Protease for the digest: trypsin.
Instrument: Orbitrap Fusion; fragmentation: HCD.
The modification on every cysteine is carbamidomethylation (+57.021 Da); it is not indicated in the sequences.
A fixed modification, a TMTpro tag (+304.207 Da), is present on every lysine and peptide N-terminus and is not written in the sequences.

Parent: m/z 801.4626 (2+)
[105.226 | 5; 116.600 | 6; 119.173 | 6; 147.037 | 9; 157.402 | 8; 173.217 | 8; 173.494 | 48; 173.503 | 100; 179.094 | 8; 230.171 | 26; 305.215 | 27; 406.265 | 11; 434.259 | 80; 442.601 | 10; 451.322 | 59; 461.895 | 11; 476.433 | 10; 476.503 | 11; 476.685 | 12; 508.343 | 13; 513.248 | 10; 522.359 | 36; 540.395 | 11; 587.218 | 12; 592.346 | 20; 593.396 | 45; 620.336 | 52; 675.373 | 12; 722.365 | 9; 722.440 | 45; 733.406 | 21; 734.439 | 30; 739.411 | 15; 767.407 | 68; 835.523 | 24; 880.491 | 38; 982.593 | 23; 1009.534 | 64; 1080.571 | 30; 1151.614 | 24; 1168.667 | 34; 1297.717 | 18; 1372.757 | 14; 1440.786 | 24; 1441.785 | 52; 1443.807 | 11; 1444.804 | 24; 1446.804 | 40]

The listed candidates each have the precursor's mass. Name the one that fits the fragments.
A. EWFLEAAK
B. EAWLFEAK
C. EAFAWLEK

EWFLEAAK, listed as A. The counts of b and y ions that match are 14 for A, 6 for B and 4 for C.

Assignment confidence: 0.99
What each peak is: 305.215 -> cleaved tag, 406.265 -> a(1), 434.259 -> b(1), 451.322 -> y(1), 522.359 -> y(2), 592.346 -> a(2), 593.396 -> y(3), 620.336 -> b(2), 722.440 -> y(4), 739.411 -> a(3), 767.407 -> b(3), 835.523 -> y(5), 880.491 -> b(4), 982.593 -> y(6), 1009.534 -> b(5), 1080.571 -> b(6), 1151.614 -> b(7), 1168.667 -> y(7)